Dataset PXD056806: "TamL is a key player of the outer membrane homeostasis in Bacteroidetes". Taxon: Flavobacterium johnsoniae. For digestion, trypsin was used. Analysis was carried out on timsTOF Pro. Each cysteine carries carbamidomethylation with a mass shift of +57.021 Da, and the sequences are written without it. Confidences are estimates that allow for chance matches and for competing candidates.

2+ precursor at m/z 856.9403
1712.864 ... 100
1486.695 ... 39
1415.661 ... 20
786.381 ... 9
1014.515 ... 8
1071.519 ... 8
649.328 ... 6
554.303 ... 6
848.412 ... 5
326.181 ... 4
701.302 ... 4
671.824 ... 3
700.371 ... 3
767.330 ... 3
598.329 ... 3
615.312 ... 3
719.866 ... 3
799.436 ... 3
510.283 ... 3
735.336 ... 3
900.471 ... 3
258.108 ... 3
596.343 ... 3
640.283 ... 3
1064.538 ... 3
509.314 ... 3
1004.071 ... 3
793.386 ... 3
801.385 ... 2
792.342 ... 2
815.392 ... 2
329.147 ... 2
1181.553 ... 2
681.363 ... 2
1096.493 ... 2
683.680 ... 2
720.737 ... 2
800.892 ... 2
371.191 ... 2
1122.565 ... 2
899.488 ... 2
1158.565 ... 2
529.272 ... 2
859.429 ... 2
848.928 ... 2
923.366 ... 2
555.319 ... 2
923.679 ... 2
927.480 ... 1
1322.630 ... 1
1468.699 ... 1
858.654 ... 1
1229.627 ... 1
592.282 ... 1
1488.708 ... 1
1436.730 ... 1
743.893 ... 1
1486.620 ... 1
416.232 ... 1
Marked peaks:
y6 649.328
y7 +H 786.381
y8 +L 899.488
y9 +D 1014.515
y10 +G 1071.519
y11 +S 1158.565
y12++ +A 615.312
y14 +GE 1415.661
y15 +A 1486.695
b6 555.319
b10 927.480
b11 +H 1064.538
b14 +GSN 1322.630
y15-H2O 1468.699
y15-NH3++ 735.336
b8-H2O 681.363
prec-NH3++ 848.412
prec 1712.864
int. AGE 258.108
int. AGEA 329.147
int. IAGE 371.191
Best candidate: IIAGEASGDLHGSNLMK
Match probability: 99%
Competing matches: none close
Modifications: none; Calculated mass: 1711.8563 Da; Bonds covered: 10 of 16; Cleavage: one end was not made by the enzyme